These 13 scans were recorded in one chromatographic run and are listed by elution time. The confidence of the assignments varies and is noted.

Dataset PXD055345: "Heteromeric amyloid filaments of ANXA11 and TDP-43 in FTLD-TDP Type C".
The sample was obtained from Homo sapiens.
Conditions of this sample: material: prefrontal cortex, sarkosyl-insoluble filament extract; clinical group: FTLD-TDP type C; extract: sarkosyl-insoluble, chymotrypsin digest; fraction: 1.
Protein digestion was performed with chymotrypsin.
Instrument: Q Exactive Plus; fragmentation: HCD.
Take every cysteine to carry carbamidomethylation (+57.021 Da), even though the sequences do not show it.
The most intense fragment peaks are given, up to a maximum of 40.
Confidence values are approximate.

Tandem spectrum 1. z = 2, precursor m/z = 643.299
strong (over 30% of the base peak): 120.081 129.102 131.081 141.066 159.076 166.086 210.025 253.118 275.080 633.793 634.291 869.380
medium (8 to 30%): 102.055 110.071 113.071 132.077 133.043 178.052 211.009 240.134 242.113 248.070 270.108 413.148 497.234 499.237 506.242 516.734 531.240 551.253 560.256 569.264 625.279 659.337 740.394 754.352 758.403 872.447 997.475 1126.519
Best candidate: GTEKDKVNCSF selected as M+1
Posterior probability: 99%
Competing matches: none
What each peak is: 102.06 [immonium E] | 120.08 [immonium F] | 131.08 [a2] | 133.04 [immonium C(cam)] | 141.07 [b2-H2O] | 159.08 [b2] | 166.09 [y1] | 248.07 [internal CS] | 253.12 [y2] | 270.11 [b3-H2O] | 275.08 [internal NC] | 413.15 [y3] | 499.24 [y8²⁺] | 531.24 [b5] | 551.25 [b10-H2O²⁺] | 560.26 [b10²⁺] | 633.79 [precursor-H2O²⁺] | 634.29 [precursor-H2O²⁺ iso1] | 659.34 [b6] | 740.39 [b7-H2O] | 754.35 [y6] | 758.40 [b7] | 869.38 [y7] | 872.45 [b8] | 997.48 [y8] | 1126.52 [y9]

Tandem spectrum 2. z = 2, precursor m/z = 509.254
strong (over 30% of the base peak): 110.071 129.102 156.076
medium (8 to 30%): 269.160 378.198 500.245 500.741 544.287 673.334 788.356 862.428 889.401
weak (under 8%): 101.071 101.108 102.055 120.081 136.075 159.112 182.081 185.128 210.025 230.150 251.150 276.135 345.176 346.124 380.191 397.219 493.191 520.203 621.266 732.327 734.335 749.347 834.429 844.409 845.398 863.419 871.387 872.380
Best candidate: KTDEFQLH
Posterior probability: 99%
Competing matches: none
What each peak is: 101.07 [immonium Q] | 101.11 [a1] | 102.06 [immonium E] | 110.07 [immonium H] | 120.08 [immonium F] | 156.08 [y1] | 230.15 [b2] | 251.15 [y2-H2O] | 269.16 [y2] | 276.14 [internal FQ] | 345.18 [b3] | 346.12 [internal TDE] | 380.19 [y3-NH3] | 397.22 [y3] | 493.19 [internal TDEF] | 500.25 [precursor-H2O²⁺] | 500.74 [precursor-NH3²⁺] | 520.20 [internal DEFQ] | 544.29 [y4] | 673.33 [y5] | 749.35 [b6] | 788.36 [y6] | 834.43 [a7] | 845.40 [b7-NH3] | 862.43 [b7] | 871.39 [y7-H2O] | 872.38 [y7-NH3] | 889.40 [y7]

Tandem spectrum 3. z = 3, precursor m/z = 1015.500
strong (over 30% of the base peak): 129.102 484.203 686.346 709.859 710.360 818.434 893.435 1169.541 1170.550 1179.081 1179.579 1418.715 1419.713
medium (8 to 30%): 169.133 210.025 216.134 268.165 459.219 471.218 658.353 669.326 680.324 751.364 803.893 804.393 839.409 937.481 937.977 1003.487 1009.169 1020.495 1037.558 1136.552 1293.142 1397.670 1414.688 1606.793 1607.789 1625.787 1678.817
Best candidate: SKAGDNIPEEQPVASTPTTVSDGENKKDK selected as M+2
Posterior probability: 90%
Competing matches: none
What each peak is: 129.10 [y1-H2O] | 216.13 [b2] | 268.17 [internal PVA] | 459.22 [b5] | 484.20 [internal PEEQ] | 658.35 [a7] | 669.33 [b7-NH3] | 680.32 [internal PEEQPV] | 686.35 [b7] | 709.86 [y13²⁺] | 710.36 [y13²⁺ iso1] | 803.89 [y15²⁺] | 804.39 [y15²⁺ iso1] | 818.43 [y7] | 839.41 [y16²⁺] | 937.48 [y18²⁺] | 937.98 [y18²⁺ iso1] | 1009.17 [precursor-NH3³⁺] | 1020.50 [y9] | 1169.54 [b11] | 1170.55 [y22-NH3²⁺] | 1179.08 [y22²⁺] | 1179.58 [y22²⁺ iso1] | 1418.72 [y13] | 1419.71 [y13 iso1] | 1606.79 [y15] | 1607.79 [y15 iso1]

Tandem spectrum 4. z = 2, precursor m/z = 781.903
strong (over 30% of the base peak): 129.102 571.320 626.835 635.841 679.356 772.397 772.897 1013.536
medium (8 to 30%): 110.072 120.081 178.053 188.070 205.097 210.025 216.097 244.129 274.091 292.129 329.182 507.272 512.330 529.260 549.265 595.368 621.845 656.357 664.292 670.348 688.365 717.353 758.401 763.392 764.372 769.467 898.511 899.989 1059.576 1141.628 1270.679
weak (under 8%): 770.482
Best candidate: KGRGITGVEDKESW selected as M+1
Posterior probability: 99%
Competing matches: none
What each peak is: 205.10 [y1] | 244.13 [internal DK] | 292.13 [y2] | 329.18 [internal GITG] | 507.27 [b10²⁺] | 512.33 [b5] | 549.27 [y4] | 571.32 [b11²⁺] | 595.37 [b6-H2O] | 626.84 [b12-H2O²⁺] | 635.84 [b12²⁺] | 664.29 [y5] | 670.35 [b13-H2O²⁺] | 679.36 [b13²⁺] | 717.35 [y13²⁺] | 769.47 [b8] | 772.40 [precursor-H2O²⁺] | 772.90 [precursor-H2O²⁺ iso1] | 898.51 [b9] | 1013.54 [b10] | 1141.63 [b11] | 1270.68 [b12]

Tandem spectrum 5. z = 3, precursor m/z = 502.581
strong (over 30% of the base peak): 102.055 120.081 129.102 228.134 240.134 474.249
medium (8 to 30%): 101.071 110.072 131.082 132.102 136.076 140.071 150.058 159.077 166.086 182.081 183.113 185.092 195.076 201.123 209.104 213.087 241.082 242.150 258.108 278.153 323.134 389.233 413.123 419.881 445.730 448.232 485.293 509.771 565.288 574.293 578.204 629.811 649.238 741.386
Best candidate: ETQEAAERAIEKM
Posterior probability: 90%
Competing matches: none
What each peak is: 101.07 [immonium Q] | 102.06 [a1] | 150.06 [y1] | 213.09 [b2-H2O] | 278.15 [y2] | 474.25 [y8²⁺] | 509.77 [y9²⁺] | 565.29 [y10-H2O²⁺] | 574.29 [y10²⁺] | 629.81 [y11-NH3²⁺]

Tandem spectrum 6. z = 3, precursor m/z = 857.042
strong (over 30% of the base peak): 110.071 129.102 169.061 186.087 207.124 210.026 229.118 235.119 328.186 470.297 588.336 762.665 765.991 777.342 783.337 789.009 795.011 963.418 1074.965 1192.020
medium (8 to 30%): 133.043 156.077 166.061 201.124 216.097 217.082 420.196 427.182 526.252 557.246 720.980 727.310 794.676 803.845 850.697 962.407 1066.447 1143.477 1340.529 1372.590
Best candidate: GQPHGGGWGQPHGGGWGQGGGTHSQW selected as M+2
Posterior probability: 35%
Competing matches: GQPHGGGWGQPHGGGWGQ[Deamidated]GGGTHSQW selected as M+1 (prob. 20%); something unlisted (prob. 45%)
Either deamidation, or the instrument picked a heavier isotope.
What each peak is under the best match: 110.07 [immonium H] | 169.06 [b2-NH3] | 186.09 [b2] | 420.20 [b4] | 557.25 [y4] | 777.34 [b8] | 794.68 [y24³⁺] | 795.01 [y24³⁺ iso1] | 850.70 [precursor-NH3³⁺]

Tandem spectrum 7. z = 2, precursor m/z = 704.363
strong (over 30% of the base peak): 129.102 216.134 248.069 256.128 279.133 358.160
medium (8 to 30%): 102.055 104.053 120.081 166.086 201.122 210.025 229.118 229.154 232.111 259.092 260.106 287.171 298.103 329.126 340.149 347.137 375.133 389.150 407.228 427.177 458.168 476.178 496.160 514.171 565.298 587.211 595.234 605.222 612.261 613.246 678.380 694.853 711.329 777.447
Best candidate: QGEDTVVIASKPY selected as M+1
Posterior probability: 90%
Competing matches: none
What each peak is: 102.06 [immonium E] | 279.13 [y2] | 287.17 [internal ASK] | 298.10 [b3-NH3] | 407.23 [y3] | 514.17 [b5-NH3] | 565.30 [y5] | 612.26 [b6-H2O] | 613.25 [b6-NH3] | 678.38 [y6] | 694.85 [precursor-H2O²⁺] | 711.33 [b7-H2O] | 777.45 [y7]

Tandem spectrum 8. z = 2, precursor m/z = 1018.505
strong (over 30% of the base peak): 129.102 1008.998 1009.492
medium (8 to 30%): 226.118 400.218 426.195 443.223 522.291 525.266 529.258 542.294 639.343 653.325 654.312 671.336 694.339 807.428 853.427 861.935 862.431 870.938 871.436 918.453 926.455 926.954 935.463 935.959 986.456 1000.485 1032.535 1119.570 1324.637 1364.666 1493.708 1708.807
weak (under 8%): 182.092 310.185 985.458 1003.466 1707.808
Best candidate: QAKDVEGSTSPQIGDKVEF selected as M+1
Posterior probability: 99%
Competing matches: none
What each peak is: 182.09 [b2-H2O] | 226.12 [internal PQ] | 310.19 [b3-H2O] | 400.22 [internal GDKV] | 426.20 [b4-NH3] | 443.22 [b4] | 522.29 [y4] | 525.27 [b5-NH3] | 542.29 [b5] | 639.34 [internal PQIGDK] | 653.33 [b6-H2O] | 654.31 [b6-NH3] | 671.34 [b6] | 694.34 [y6] | 807.43 [y7] | 861.94 [b17-H2O²⁺] | 862.43 [b17-NH3²⁺] | 870.94 [b17²⁺] | 871.44 [b17²⁺ iso1] | 918.45 [y17²⁺] | 926.46 [b18-H2O²⁺] | 926.95 [b18-NH3²⁺] | 935.46 [b18²⁺] | 935.96 [b18²⁺ iso1] | 985.46 [b10-H2O] | 986.46 [b10-H2O iso1] | 1003.47 [b10] | 1009.00 [precursor-H2O²⁺] | 1009.49 [precursor-NH3²⁺] | 1032.54 [y9] | 1119.57 [y10] | 1324.64 [b13-NH3] | 1364.67 [y13] | 1493.71 [y14] | 1707.81 [y16] | 1708.81 [y16 iso1]

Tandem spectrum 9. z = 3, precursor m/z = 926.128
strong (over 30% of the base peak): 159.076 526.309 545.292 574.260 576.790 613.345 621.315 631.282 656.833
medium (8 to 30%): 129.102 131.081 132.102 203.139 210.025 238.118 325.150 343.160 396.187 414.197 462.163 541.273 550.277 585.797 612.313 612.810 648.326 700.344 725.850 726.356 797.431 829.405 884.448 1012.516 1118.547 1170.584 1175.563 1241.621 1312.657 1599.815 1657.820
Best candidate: RGQLASPSSQSAAASSLGPYGGAQPSASAL selected as M+2
Posterior probability: 99%
Competing matches: none
What each peak is: 131.08 [internal AS-CO] | 132.10 [y1] | 159.08 [internal AS] | 203.14 [y2] | 343.16 [internal ASPS] | 414.20 [internal PSASA] | 526.31 [b5] | 541.27 [b11-H2O²⁺] | 545.29 [y6] | 550.28 [b11²⁺] | 574.26 [internal PYGGAQ] | 576.79 [b12-H2O²⁺] | 585.80 [b12²⁺] | 612.31 [b13-H2O²⁺] | 612.81 [b13-H2O²⁺ iso1] | 613.35 [b6] | 621.32 [b13²⁺] | 648.33 [b14-NH3²⁺] | 656.83 [b14²⁺] | 700.34 [b15²⁺] | 797.43 [b8] | 1012.52 [b10] | 1118.55 [y12] | 1170.58 [b12] | 1175.56 [y13] | 1241.62 [b13] | 1312.66 [b14] | 1599.82 [b17] | 1657.82 [y19-H2O]

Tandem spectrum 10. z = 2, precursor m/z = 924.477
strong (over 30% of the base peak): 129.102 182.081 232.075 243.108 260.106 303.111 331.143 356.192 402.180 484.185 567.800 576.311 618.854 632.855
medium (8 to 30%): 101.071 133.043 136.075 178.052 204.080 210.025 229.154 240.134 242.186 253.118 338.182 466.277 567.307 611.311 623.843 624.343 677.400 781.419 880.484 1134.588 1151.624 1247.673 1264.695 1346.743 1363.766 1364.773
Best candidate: QNLKPIGSGAQGIVCAAY selected as M+1
Posterior probability: 90%
Competing matches: none
What each peak is: 101.07 [a1] | 133.04 [immonium C(cam)] | 136.08 [immonium Y] | 182.08 [y1] | 204.08 [internal CA-CO] | 232.08 [internal CA] | 242.19 [internal LK] | 243.11 [b2] | 253.12 [y2] | 260.11 [internal VC] | 303.11 [internal CAA] | 331.14 [internal VCA] | 338.18 [b3-H2O] | 356.19 [b3] | 402.18 [internal VCAA] | 466.28 [b4-H2O] | 484.19 [y4] | 567.31 [b12-H2O²⁺] | 567.80 [b12-NH3²⁺] | 576.31 [b12²⁺] | 623.84 [b13-H2O²⁺] | 624.34 [b13-NH3²⁺] | 632.86 [b13²⁺] | 677.40 [b6-NH3] | 1134.59 [b12-NH3] | 1151.62 [b12] | 1247.67 [b13-NH3] | 1264.70 [b13] | 1346.74 [b14-NH3] | 1363.77 [b14] | 1364.77 [b14 iso1]

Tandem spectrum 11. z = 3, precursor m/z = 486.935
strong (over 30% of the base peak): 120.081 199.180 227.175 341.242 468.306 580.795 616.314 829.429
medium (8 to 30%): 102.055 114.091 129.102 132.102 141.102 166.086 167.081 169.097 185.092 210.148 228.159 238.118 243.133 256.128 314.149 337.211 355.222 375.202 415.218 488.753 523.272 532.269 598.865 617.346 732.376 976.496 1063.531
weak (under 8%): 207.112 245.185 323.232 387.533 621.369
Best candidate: LLAPSFPDKQRW selected as M+1
Posterior probability: 99%
Competing matches: none
What each peak is: 120.08 [immonium F] | 141.10 [internal AP-CO] | 167.08 [internal PS-H2O] | 169.10 [internal AP] | 185.09 [internal PS] | 199.18 [a2] | 227.18 [b2] | 238.12 [internal APS-H2O] | 256.13 [internal APS] | 387.53 [y9³⁺] | 415.22 [y6²⁺] | 488.75 [y7²⁺] | 532.27 [y8²⁺] | 580.80 [y9²⁺] | 616.31 [y10²⁺] | 617.35 [y4] | 732.38 [y5] | 829.43 [y6] | 976.50 [y7] | 1063.53 [y8]

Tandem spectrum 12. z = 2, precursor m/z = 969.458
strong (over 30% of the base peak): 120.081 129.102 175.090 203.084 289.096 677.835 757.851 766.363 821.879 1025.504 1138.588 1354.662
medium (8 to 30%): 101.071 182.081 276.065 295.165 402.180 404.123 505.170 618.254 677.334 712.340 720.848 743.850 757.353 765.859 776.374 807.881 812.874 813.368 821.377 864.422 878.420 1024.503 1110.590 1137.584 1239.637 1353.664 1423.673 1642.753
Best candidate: MAFKDRFQLTDCQIY selected as M+2
Posterior probability: 85%
Competing matches: MAFKDRFQLTDCQ[Deamidated]IY selected as M+1 (prob. 15%)
Either deamidation, or the instrument picked a heavier isotope.
What each peak is under the best match: 101.07 [immonium Q] | 120.08 [immonium F] | 175.09 [a2] | 182.08 [y1] | 203.08 [b2] | 295.17 [y2] | 402.18 [internal CQI] | 404.12 [internal DCQ] | 505.17 [internal TDCQ] | 677.33 [b11²⁺] | 677.84 [b11²⁺ iso1] | 757.35 [b12²⁺] | 757.85 [b12²⁺ iso1] | 821.38 [b13²⁺] | 821.88 [b13²⁺ iso1] | 1024.50 [b8] | 1025.50 [b8 iso1] | 1137.58 [b9] | 1138.59 [b9 iso1] | 1353.66 [b11] | 1354.66 [b11 iso1]

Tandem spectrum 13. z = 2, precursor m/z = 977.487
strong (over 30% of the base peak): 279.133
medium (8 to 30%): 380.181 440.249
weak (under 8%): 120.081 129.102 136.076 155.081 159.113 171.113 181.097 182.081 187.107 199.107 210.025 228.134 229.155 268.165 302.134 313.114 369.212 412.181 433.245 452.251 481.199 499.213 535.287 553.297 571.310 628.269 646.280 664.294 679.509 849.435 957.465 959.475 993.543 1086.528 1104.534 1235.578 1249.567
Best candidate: SVDAGSFPTLQPTVATTPY selected as M+2
Posterior probability: 90%
Competing matches: none
What each peak is: 120.08 [immonium F] | 136.08 [immonium Y] | 159.11 [a2] | 171.11 [internal VA] | 181.10 [internal PT-H2O] | 182.08 [y1] | 187.11 [b2] | 199.11 [internal PT] | 279.13 [y2] | 302.13 [b3] | 369.21 [internal PTVA] | 380.18 [y3] | 412.18 [b5-H2O] | 440.25 [internal PTLQ] | 499.21 [b6-H2O] | 571.31 [internal PTVATT] | 646.28 [b7-H2O] | 664.29 [b7] | 849.44 [y8] | 957.47 [b10-H2O] | 959.48 [y9-H2O]